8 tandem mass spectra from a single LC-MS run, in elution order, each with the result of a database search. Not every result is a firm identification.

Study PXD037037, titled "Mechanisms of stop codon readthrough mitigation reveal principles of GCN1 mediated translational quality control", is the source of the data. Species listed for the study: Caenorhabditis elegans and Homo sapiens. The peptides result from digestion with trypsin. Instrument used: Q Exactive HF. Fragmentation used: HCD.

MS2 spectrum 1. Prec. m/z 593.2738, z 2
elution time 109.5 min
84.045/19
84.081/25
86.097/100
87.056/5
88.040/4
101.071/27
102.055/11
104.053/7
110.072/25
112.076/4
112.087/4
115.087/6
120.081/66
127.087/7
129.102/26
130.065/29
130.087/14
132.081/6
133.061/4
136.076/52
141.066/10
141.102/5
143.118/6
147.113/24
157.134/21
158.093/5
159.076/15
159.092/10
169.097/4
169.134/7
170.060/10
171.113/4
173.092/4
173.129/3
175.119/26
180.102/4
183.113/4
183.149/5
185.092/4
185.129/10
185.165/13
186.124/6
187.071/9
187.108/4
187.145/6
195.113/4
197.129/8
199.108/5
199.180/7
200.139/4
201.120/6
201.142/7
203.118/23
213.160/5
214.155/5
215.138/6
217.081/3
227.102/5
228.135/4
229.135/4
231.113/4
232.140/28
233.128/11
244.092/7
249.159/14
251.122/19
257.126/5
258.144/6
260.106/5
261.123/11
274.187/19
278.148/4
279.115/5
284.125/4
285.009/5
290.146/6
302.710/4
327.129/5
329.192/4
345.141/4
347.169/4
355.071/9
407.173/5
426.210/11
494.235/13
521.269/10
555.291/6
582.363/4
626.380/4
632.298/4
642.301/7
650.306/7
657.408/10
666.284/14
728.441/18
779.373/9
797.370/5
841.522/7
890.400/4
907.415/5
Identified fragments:
immonium Q-NH3	84.045
immonium L/I	86.097
immonium D	88.040
immonium Q	101.071
immonium M	104.053
immonium R-NH3	112.087
immonium F	120.081
y1-NH3	158.093
y1	175.119
y2	232.140
a2	251.122
b2	279.115
y3	347.169
b3	407.173
y4	494.235
y6	666.284
y7	779.373
y8-NH3	890.400
y8	907.415
ID: FMQLGDFN(deam)GR
Assignment confidence: good
Modifications: deamidation on N8 | Theoretical neutral mass: 1184.5284 Da | Bond coverage: 7 of 9

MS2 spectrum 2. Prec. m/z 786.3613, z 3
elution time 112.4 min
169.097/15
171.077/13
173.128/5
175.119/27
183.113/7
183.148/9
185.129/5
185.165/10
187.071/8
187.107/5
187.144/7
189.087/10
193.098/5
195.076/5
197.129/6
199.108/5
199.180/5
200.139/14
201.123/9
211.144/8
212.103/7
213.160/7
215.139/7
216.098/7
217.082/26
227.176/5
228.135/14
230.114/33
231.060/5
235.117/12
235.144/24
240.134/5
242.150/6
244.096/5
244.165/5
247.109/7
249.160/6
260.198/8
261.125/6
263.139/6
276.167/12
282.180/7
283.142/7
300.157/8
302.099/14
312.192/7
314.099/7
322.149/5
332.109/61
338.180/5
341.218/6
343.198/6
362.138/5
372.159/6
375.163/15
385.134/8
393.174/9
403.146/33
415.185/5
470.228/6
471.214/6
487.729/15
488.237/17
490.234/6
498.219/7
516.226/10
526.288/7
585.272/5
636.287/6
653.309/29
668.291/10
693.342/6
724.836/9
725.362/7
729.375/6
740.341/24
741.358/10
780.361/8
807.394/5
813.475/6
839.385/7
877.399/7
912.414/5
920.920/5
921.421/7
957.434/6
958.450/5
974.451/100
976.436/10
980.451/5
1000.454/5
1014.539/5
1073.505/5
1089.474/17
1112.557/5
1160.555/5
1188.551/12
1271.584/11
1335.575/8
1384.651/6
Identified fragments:
y1	175.119
int(AL)	185.129
int(DA)	187.071
a2	189.087
int(TQ-H2O)	212.103
b2	217.082
int(TQ)	230.114
int(DD)	231.060
y3²⁺	235.117
int(QI)	242.150
int(M(ox)V)	247.109
int(IM(ox))	261.125
int(DAL)	300.157
int(DDA)	302.099
b3-H2O	314.099
int(PHS)	322.149
b3	332.109
y2	338.180
int(TQI)	343.198
int(M(ox)VD)	362.138
b4-H2O	385.134
int(YTQ)	393.174
b4	403.146
int(DDAL)	415.185
y8²⁺	487.729
a5	488.237
int(TQIM(ox))	490.234
b5-H2O	498.219
b5	516.226
y5-NH3	636.287
y5	653.309
y11²⁺	668.291
y12²⁺	724.836
y6	740.341
y14-CH4SO²⁺	807.394
y14²⁺	839.385
y7	877.399
y15-NH3²⁺	912.414
y15²⁺	920.920
y15²⁺ M+1	921.421
y8-NH3	957.434
y8	974.451
y9	1089.474
y10	1188.551
y11-CH4SO	1271.584
y11	1335.575
ID: TDDALYTQIM(ox)VDPHSPSMYR via the M+1 peak
Assignment confidence: firm
Modifications: oxidation on M10 | Theoretical neutral mass: 2355.0511 Da | Bond coverage: 16 of 19

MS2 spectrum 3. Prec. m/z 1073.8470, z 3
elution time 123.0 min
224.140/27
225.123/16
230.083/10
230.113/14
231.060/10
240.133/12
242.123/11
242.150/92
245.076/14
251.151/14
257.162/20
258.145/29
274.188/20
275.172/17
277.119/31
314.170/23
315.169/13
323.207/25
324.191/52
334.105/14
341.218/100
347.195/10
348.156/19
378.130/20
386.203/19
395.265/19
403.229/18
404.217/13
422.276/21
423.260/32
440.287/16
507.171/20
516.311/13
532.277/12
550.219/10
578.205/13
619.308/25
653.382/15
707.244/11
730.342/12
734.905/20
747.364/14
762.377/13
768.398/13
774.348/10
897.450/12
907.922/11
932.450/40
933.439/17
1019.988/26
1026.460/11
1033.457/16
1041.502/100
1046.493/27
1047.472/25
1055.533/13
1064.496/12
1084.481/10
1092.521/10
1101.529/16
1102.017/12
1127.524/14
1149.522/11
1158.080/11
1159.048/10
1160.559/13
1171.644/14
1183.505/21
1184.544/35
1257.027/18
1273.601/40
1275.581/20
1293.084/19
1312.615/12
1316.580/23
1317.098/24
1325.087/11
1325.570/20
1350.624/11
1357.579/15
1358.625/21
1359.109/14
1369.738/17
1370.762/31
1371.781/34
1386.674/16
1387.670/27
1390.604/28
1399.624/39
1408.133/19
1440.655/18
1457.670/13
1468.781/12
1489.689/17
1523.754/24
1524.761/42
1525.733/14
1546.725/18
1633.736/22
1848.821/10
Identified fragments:
b2-H2O	224.140
b2-NH3	225.123
b2	242.150
int(IH)	251.151
y2-H2O	257.162
y2-NH3	258.145
y2	275.172
b3-H2O	323.207
b3-NH3	324.191
int(M(ox)GE)	334.105
b3	341.218
y3-H2O	386.203
y3	404.217
b4-H2O	422.276
b4-NH3	423.260
b4	440.287
y4	532.277
y5	619.308
y6-NH3	730.342
y6	747.364
b16-H2O²⁺	907.922
y8	932.450
y18²⁺	1019.988
y9	1047.472
y19-H2O²⁺	1092.521
y19²⁺	1101.529
y20-H2O²⁺	1149.522
y10	1160.559
y23²⁺	1317.098
y24-CH4SO²⁺	1358.625
y12	1387.670
y24²⁺	1390.604
b25-H2O²⁺	1399.624
y26²⁺	1489.689
y13	1524.761
ID: QLVVM(ox)GEMNYGENTIHININ(deam)GQQSQEQK
Assignment confidence: fair
Other possibilities: QLVVMGEM(ox)NYGEN(deam)TIHININGQQSQEQK [speculative]; QLVVM(ox)GEMNYGEN(deam)TIHININGQQSQEQK [speculative]
Too few site-determining ions to place the modification firmly.

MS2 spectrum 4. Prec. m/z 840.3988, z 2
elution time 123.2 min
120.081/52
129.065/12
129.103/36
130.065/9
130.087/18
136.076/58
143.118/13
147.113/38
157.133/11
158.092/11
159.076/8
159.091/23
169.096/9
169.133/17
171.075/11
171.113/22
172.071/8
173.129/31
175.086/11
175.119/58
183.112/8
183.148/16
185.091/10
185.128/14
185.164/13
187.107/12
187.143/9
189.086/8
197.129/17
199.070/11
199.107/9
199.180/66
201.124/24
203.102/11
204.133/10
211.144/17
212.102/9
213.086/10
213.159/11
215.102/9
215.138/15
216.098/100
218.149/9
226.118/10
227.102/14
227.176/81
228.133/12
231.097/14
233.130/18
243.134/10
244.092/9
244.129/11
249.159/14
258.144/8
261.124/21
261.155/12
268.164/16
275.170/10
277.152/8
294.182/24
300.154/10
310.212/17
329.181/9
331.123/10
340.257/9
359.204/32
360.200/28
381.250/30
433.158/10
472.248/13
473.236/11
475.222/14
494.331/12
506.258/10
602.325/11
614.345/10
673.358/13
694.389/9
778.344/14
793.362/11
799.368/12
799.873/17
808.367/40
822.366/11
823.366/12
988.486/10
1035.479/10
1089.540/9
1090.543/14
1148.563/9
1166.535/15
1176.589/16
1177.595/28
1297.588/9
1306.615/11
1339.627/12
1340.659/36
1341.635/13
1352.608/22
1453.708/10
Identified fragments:
immonium F	120.081
y1-NH3	158.092
y1	175.119
a2	203.102
b2-H2O	213.086
b2	231.097
y3	360.200
b4	433.158
y4	475.222
y7	808.367
y9	1035.479
b10	1090.543
y10	1148.563
ID: TESDVINIFAN(deam)DGQR
Assignment confidence: good
Modifications: deamidation on N11 | Theoretical neutral mass: 1678.7798 Da | Bond coverage: 9 of 14

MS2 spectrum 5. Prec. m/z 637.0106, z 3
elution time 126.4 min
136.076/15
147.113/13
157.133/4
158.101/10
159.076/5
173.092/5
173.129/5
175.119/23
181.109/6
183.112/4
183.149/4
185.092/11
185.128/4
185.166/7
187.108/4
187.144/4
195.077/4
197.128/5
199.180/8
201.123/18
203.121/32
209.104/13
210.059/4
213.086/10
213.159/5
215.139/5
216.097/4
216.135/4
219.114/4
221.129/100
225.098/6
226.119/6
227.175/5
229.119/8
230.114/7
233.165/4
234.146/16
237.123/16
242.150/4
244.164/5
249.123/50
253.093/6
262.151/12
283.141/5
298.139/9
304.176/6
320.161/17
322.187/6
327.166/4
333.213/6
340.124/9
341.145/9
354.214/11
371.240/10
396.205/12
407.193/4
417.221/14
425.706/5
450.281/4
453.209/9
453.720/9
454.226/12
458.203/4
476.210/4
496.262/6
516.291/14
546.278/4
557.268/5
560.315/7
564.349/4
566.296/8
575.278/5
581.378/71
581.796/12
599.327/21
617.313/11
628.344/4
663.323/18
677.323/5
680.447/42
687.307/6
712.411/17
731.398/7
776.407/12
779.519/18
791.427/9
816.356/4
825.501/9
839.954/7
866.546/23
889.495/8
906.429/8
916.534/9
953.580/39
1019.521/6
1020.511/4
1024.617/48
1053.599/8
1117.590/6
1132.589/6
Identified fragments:
y1	175.119
a2	185.092
b2-H2O	195.077
b2	213.086
b3	341.145
b7²⁺	396.205
y3	417.221
b8²⁺	453.720
b4	454.226
y4	516.291
y5-CH4SO	599.327
y5	663.323
y6-CH4SO	712.411
y6	776.407
y14-NH3²⁺	839.954
y7	889.495
b8	906.429
b9	1019.521
y9-CH4SO	1053.599
y9	1117.590
b10	1132.589
ID: DPQLISHDILIM(ox)VNQR via the M+1 peak
Assignment confidence: firm
Modifications: oxidation on M12 | Theoretical neutral mass: 1906.9935 Da | Bond coverage: 11 of 15

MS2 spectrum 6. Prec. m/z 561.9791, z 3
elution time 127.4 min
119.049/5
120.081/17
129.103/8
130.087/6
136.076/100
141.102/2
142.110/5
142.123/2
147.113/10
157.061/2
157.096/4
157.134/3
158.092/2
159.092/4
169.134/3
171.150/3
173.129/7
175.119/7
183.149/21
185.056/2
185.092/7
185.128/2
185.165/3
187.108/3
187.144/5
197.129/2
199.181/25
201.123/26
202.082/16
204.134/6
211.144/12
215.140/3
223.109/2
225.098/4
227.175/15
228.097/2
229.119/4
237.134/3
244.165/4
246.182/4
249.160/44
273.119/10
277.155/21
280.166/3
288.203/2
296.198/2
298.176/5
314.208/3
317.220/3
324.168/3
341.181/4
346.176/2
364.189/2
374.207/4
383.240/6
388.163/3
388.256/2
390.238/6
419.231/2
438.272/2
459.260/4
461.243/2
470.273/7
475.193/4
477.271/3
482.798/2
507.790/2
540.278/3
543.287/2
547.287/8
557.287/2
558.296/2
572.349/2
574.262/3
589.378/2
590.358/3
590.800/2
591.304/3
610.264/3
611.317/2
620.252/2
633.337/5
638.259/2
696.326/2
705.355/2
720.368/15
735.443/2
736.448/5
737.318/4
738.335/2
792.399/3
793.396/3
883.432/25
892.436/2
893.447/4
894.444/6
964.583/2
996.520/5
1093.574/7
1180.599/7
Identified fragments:
y1-H2O	129.103
y1-NH3	130.087
immonium Y	136.076
y1	147.113
int(SP-CO)	157.096
int(IS-CO)	173.129
int(PI-CO)	183.149
int(SP)	185.092
int(LI-CO)	199.181
int(IS)	201.123
int(PI)	211.144
int(SH)	225.098
int(LI)	227.175
int(HV)	237.134
y2	246.182
a2	249.160
b2	277.155
int(ISP-H2O)	280.166
int(IIS-H2O)	296.198
int(ISP)	298.176
int(IIS)	314.208
int(SHV)	324.168
int(IYS-H2O)	346.176
int(IYS)	364.189
int(PIY)	374.207
y3	383.240
int(YSH)	388.163
b3	390.238
y4	470.273
int(SYSH)	475.193
y9²⁺	547.287
b5-H2O	572.349
b5	590.358
y10²⁺	590.800
y10²⁺ M+1	591.304
y5	633.337
y6	720.368
y7	883.432
y8	996.520
y9	1093.574
y10	1180.599
ID: YLIISPIYSYSHVK via the M+1 peak
Assignment confidence: firm
Modifications: none | Theoretical neutral mass: 1681.9079 Da | Bond coverage: 12 of 13

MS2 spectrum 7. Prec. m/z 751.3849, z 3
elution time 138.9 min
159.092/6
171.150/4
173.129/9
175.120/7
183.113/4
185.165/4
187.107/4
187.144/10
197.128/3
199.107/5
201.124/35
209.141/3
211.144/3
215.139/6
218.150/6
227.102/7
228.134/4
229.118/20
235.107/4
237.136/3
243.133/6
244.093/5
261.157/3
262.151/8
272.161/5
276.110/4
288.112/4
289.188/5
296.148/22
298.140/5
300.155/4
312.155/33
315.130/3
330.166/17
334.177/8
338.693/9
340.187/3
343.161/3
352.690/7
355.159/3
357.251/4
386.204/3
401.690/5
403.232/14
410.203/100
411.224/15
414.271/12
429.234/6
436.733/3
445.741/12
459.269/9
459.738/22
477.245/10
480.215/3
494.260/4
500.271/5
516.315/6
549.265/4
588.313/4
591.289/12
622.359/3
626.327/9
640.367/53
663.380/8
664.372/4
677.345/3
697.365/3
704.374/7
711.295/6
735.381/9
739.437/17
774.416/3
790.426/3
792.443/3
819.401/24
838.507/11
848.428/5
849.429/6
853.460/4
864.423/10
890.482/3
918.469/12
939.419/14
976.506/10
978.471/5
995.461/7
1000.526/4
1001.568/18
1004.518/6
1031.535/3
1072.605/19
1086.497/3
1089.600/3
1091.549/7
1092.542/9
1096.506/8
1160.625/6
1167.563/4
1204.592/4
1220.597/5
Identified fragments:
immonium W	159.092
a2	171.150
y1	175.120
y2	262.151
b4-H2O	411.224
b4	429.234
y5	549.265
y7	848.428
y7 M+1	849.429
y9	1004.518
ID: VVTEDNGSATATVGVWIETGSR via the M+3 peak
Assignment confidence: speculative
Other possibilities: VVTEDN(deam)GSATATVGVWIETGSR via the M+2 peak [speculative]
The extra dalton could be deamidation or an isotope peak.

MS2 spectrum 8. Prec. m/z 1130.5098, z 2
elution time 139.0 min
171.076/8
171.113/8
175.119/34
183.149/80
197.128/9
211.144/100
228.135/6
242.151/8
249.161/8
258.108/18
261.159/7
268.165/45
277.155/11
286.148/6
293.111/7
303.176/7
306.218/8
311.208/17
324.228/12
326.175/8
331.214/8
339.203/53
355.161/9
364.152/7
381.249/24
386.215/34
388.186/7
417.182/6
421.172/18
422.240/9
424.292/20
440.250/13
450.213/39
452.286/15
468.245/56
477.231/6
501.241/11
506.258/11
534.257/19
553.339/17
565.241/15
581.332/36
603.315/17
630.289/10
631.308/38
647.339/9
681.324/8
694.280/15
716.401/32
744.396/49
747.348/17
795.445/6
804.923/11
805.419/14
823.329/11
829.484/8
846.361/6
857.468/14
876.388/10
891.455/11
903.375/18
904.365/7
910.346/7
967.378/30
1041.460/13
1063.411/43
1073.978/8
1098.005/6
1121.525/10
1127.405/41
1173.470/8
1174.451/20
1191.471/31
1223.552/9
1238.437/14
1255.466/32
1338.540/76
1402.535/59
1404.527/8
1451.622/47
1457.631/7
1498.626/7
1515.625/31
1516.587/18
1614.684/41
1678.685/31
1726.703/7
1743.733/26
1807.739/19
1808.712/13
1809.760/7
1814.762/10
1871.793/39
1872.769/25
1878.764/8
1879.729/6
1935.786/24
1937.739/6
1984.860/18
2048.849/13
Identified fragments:
y1	175.119
a2	183.149
b2	211.144
int(IGA)	242.151
int(GAE)	258.108
int(PIG)	268.165
y2-NH3	286.148
y2	303.176
b3-H2O	306.218
b3	324.228
int(PIGA)	339.203
int(AEY)	364.152
b4	381.249
y3-CH4SO	386.215
int(GAEY)	421.172
a5	424.292
y3	450.213
b5	452.286
int(PIGAE)	468.245
int(AEYL)	477.231
y4-CH4SO	501.241
y4	565.241
b6	581.332
y5-CH4SO	630.289
int(PIGAEY)	631.308
y5	694.280
a7	716.401
b7	744.396
y6	823.329
a8	829.484
y7-CH4SO	846.361
b8	857.468
y8-CH4SO	903.375
y14²⁺	904.365
y8	967.378
y9-CH4SO	1063.411
precursor-CH4SO²⁺	1098.005
y9	1127.405
y10-CH4SO	1191.471
y10-NH3	1238.437
y10	1255.466
y11-CH4SO	1338.540
y11	1402.535
y12-CH4SO	1451.622
y12	1515.625
y13-CH4SO	1614.684
y13	1678.685
y14-CH4SO	1743.733
y14	1807.739
y15-CH4SO	1814.762
y16-CH4SO	1871.793
y15	1878.764
y16	1935.786
y17-CH4SO	1984.860
ID: LPIGAEYLFQC(cam)GSEEDM(ox)QR via the M+1 peak
Assignment confidence: firm
Modifications: carbamidomethylation on C11 and oxidation on M17 | Theoretical neutral mass: 2257.9984 Da | Bond coverage: 16 of 18